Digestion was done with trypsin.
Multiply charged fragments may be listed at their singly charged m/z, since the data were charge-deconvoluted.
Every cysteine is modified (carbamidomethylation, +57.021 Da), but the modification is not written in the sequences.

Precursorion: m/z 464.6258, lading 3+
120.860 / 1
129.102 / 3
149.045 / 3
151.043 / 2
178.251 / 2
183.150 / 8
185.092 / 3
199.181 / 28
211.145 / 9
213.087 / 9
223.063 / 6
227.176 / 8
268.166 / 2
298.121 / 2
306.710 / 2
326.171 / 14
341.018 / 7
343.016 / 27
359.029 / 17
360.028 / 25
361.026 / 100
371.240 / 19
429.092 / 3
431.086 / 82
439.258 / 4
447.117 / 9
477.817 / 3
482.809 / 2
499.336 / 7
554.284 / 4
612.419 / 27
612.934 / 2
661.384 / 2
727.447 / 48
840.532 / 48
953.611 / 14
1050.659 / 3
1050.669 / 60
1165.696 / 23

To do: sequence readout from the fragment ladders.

Precursor m/z 464.6258 at 3+ works out to 1390.856 Da neutral mass.

y-ion ladder, read starting at the C-terminus, from H2O plus a proton (19.018):
y 371.240: +352.222 = an unread stretch
y 499.336: +128.096 = K
y 612.419: +113.083 = L/I
y 727.447: +115.028 = D
y 840.532: +113.085 = L/I
y 953.611: +113.079 = L/I
y 1050.669: +97.058 = P
y 1165.696: +115.027 = D
Intact peptide (MH+) less the final y ion: 226.17 = a mass that would fit L/I + L/I

The b ladder begins at 1.007 (a proton) and is read from the N-terminus:
b2 227.176: +226.169 = a mass that would fit L/I + L/I
b4 439.258: +212.082 = possibly D + P

Reading, N- to C-terminus: <226.169>DPLLDLK<352.222> (unresolved stretches are given as masses). Leu and Ile weigh the same, so both are written L.

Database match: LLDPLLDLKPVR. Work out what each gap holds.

226.169 = LL (calculated 226.168)
352.222 = PVR (calculated 352.222)
Whole peptide: calculated 1390.855 Da, measured 1390.856.

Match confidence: 99%
Fragment assignments: {"y9": 1050.67, "y7": 840.53, "y6": 727.45, "a2": 199.18, "y5": 612.42, "y10": 1165.70, "y3": 371.24, "int. LDP": 326.17, "y8": 953.61, "int. DP": 213.09, "int. PL": 211.15, "b2": 227.18, "int. PL-CO": 183.15, "y4": 499.34, "b4": 439.26, "int. DP-CO": 185.09, "y5 2+": 306.71}